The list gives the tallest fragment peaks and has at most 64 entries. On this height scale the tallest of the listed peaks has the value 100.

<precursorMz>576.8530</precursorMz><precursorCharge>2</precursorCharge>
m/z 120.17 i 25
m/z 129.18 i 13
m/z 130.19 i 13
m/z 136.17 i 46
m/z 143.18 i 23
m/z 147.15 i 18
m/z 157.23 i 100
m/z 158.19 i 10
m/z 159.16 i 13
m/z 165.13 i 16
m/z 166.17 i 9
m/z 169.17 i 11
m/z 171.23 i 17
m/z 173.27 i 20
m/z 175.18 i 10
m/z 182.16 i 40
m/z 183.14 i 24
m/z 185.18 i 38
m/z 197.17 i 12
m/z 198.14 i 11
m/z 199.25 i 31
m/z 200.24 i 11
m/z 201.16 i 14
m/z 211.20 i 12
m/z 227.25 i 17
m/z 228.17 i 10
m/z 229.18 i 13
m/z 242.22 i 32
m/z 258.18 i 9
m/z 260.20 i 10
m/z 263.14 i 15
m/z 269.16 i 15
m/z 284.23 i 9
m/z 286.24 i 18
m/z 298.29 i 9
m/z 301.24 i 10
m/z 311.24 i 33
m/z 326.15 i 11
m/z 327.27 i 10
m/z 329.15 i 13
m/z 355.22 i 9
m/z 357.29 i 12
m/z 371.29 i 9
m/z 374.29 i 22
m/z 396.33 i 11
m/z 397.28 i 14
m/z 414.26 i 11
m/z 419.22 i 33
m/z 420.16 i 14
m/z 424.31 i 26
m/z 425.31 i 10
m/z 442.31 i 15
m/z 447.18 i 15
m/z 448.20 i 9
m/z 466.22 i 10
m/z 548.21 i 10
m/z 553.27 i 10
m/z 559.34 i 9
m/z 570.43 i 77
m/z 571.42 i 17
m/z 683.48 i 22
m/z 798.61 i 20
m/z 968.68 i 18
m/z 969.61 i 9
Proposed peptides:
  AIGIDIPVNLK, probability 0.99
Explained intensity: 36%
Bond coverage: 8 of 10
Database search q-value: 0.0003
From protein: Cytosolic non-specific dipeptidase (412393, A0A7M7R5Q5)
Residues: 154-164
Protein's organism: Apis mellifera
Neutral mass: 1151.691 Da
Residues the ladder does not order: A1-I2, P7-V8
Assigned peaks:
147.15 y1
260.20 y2
374.29 y3
570.43 y5
683.48 y6
798.61 y7
968.68 y9
185.18 b2
242.22 b3
355.22 b4
129.18 y1-H2O
130.19 y1-NH3
357.29 y3-NH3
157.23 a2
571.42 y5 isotope
969.61 y9 isotope

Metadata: The sample originates from Apis mellifera. Recorded for this sample: material: hemocytes; extract: cell-surface tryptic shaving peptides. Enzyme used for proteolysis: trypsin. Fragmentation was carried out by HCD, with Orbitrap Exploris 240 as the instrument. The fragment scans are low resolution (about ±0.5 m/z).